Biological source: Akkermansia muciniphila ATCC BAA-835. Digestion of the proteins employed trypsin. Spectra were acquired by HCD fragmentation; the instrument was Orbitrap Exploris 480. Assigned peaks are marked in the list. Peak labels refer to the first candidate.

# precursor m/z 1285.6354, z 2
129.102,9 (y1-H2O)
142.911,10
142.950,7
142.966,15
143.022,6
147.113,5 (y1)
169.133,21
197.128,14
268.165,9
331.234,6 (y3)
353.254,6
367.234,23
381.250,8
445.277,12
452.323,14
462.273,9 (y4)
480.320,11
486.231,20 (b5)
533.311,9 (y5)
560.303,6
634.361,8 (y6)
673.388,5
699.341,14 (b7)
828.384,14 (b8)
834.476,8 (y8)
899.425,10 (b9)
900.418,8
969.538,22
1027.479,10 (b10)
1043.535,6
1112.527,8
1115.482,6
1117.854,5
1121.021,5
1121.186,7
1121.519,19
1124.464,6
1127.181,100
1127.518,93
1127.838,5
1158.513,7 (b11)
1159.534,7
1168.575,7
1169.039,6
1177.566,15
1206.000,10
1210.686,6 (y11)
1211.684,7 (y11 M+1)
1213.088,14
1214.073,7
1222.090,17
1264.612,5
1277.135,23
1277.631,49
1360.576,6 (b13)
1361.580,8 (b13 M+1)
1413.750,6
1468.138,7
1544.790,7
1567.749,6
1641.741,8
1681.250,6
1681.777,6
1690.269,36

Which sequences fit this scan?
KGQGDNVEAQMSDFTKSLTAMLAK
Confidence: 99%

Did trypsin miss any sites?
2, after K1 and K16.

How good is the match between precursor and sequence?
Error +1.8 ppm vs. calculated m/z 1285.6331.

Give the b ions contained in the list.
b5, b7, b8, b9, b10, b11 and b13.

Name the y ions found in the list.
y1, y3, y4, y5, y6, y8 and y11.